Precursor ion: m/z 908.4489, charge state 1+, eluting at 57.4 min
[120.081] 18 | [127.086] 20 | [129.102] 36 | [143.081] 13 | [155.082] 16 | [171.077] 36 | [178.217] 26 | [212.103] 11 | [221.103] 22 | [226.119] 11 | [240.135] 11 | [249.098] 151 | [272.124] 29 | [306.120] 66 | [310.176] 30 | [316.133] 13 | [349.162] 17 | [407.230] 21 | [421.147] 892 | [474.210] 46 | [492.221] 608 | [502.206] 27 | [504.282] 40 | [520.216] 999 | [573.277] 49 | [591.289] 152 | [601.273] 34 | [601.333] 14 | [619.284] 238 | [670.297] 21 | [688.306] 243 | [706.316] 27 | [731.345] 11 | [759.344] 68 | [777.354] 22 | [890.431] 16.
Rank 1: [-17.0265]-QHGDVVSAI
How sure: 99%
Other contenders: none found
Molecular formula: C39H61N11O14 | Theoretical neutral mass: 907.4399 Da | Matched intensity: 89% | Precursor neutral mass: 907.442 Da | Order not fixed by the main ion series: Q1-H2
Fragment ions:
221.103	a2+
249.098	b2+
272.124	GDV internal
306.120	b3+
421.147	b4+
492.221	a5+
502.206	b5-H2O+
520.216	b5+
591.289	a6+
601.273	b6-H2O+
619.284	b6+
688.306	b7-H2O+
706.316	b7+
759.344	b8-H2O+
777.354	b8+
890.431	parent-H2O+

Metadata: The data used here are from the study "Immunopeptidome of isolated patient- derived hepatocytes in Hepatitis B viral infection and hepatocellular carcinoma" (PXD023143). The analysed material came from Homo sapiens. Sample conditions: extract: HLA-I bound peptides (immunoprecipitation). The peptides were analyzed without enzymatic digestion. MS/MS on Orbitrap Fusion Lumos, fragmentation by HCD.